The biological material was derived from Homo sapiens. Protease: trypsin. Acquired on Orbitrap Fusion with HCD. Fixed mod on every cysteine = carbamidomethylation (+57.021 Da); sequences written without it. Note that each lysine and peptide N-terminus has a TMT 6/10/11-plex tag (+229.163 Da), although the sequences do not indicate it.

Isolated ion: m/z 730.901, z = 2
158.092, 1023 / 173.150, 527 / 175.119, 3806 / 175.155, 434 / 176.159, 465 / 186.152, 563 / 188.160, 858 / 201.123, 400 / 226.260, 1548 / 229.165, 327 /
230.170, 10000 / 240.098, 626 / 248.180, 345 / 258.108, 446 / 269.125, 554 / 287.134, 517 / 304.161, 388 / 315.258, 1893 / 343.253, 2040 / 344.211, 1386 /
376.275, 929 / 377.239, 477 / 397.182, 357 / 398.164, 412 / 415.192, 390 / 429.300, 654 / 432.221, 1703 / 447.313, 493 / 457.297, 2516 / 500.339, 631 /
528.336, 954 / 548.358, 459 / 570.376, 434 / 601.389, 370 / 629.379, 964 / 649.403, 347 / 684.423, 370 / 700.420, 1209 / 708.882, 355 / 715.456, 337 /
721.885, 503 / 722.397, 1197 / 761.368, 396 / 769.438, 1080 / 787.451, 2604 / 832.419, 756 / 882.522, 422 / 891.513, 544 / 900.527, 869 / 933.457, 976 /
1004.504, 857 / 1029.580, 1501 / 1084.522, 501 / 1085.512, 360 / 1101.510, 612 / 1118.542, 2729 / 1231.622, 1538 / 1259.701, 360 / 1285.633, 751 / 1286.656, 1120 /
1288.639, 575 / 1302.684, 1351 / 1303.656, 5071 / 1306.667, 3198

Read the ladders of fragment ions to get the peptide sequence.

Converting the precursor at m/z 730.901 (2+) to neutral mass gives 1459.787 Da.

Series: y; read from: C-terminus; start: water plus a proton (19.018):
y1 175.119: +156.101 = R
y2 304.161: +129.042 = E
y3 432.221: +128.060 = Q
y 761.368: +329.147 = an unresolved gap
y 832.419: +71.051 = A
y 933.457: +101.038 = T
y 1004.504: +71.047 = A
y 1118.542: +114.038 = N
Last y ion to whole peptide (MH+): 342.25 = L/I with the terminal +229.16

In the b series, reading runs from the N-terminus and begins at a proton (1.007):
b1 343.253: +342.246 = L/I with the terminal +229.16
b2 457.297: +114.044 = N
b3 528.336: +71.039 = A
b4 629.379: +101.043 = T
b5 700.420: +71.041 = A
b6 787.451: +87.031 = S
b7 900.527: +113.076 = L/I
b8 1029.580: +129.053 = E
What remains between the final b ion and the whole peptide (MH+, less water)? 413.20 = an unresolved gap

Sequence matched: LNATASLEQER (theoretical mass 1459.783 Da). The steps do not tell L from I, so the letters chosen there are not shown by the ladders.

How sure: very strong, 99%
Marked peaks: y1-NH3 (158.09), y1 (175.12), int. SL (201.12), cleaved tag (230.17), int. EQ-H2O (240.10), int. EQ (258.11), y2-NH3 (287.13), y2 (304.16), a1 (315.26), b1 (343.25), y3-NH3 (415.19), a2 (429.30), y3 (432.22), b2 (457.30), a3 (500.34), b3 (528.34), a4 (601.39), b4 (629.38), b5 (700.42), p-H2O++ (721.89), p-NH3++ (722.40), y6 (761.37), b6-H2O (769.44), b6 (787.45), y7 (832.42), b7-H2O (882.52), b7 (900.53), y8 (933.46), y9 (1004.50), b8 (1029.58), y10-NH3 (1101.51), y10 (1118.54), b10 (1286.66)